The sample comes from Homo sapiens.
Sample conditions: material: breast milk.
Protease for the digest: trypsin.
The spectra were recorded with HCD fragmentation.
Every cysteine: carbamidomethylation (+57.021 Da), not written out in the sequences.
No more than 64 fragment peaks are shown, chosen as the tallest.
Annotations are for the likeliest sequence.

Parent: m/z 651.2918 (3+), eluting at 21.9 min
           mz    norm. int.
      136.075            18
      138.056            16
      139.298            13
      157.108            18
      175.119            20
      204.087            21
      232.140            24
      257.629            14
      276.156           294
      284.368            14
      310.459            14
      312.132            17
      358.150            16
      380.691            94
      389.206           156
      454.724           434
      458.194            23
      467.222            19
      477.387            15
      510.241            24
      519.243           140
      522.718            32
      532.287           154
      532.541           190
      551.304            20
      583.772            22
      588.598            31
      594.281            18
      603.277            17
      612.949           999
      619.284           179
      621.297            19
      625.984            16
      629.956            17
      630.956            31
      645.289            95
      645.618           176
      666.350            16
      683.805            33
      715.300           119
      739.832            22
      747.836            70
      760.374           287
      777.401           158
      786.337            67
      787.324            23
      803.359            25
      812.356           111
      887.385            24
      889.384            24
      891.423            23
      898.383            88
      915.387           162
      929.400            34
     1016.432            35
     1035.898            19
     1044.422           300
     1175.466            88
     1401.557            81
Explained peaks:
  175.119 y1
  232.140 y2
  551.304 y4
  276.156 y4(2+)
  777.401 y6
  389.206 y6(2+)
  454.724 y7(2+)
  519.243 y8(2+)
  583.772 y9(2+)
  619.284 y10(2+)
  683.805 y11(2+)
  747.836 y12(2+)
  812.356 y13(2+)
  612.949 y15(3+)
  715.300 b6
  358.150 b6(2+)
  786.337 b7
  915.387 b8
  1044.422 b9
  522.718 b9(2+)
  1175.466 b10
  1401.557 b12
  157.108 y1-H2O
  760.374 y6-NH3
  380.691 y6-NH3(2+)
  510.241 y8-H2O(2+)
  803.359 y13-H2O(2+)
  312.132 b3-NH3
  887.385 a8
  1016.432 a9
  645.289 parent-H2O(3+)
  645.618 parent-NH3(3+)
  136.075 imm Y
Sequence: DGREQEAEQ(+0.98)MPEYRGR
Confidence: 0.99
Elemental formula: C78H122N26O31S
Calculated monoisotopic mass: 1950.8490 Da
Precursor error: +2.3 ppm
Share of listed intensity explained: 83%
Bond coverage: 12 of 15
From protein: Butyrophilin subfamily 1 member A1 (BTN1A1, Q13410)
Residues: 79-94